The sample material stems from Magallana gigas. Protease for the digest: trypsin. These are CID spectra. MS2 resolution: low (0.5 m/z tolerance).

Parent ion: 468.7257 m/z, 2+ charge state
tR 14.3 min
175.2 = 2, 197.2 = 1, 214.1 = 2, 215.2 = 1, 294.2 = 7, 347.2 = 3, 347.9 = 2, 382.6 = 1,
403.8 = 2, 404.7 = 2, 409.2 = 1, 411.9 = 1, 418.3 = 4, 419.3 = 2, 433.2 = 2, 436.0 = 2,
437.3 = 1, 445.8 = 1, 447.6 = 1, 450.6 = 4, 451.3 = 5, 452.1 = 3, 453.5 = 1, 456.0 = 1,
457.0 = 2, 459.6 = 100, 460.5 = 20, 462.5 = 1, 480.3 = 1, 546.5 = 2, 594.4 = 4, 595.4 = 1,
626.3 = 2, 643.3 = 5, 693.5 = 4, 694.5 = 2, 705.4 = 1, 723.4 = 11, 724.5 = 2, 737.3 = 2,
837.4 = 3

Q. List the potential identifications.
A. VNENADFK, probability 99%

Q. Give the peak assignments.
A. b2 (214.1), y2 (294.2), p-H2O²⁺ (459.6), y5 (594.4), y5 M+1 (595.4), b6 (643.3), y6 (723.4), y6 M+1 (724.5), y7 (837.4)

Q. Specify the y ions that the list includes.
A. y2, y5, y6 and y7.

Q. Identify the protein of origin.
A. Filamin-C (CGI_10003521, K1PW06), residues 562 to 569; number of other genes with the same peptide: 3.

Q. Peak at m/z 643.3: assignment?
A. Ion: b6. m/z: 643.3. Corresponds to the first 6 residues (VNENAD), charge 1+.

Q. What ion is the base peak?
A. Assignment for m/z 459.6: p-H2O²⁺, i.e. the whole peptide after loss of water.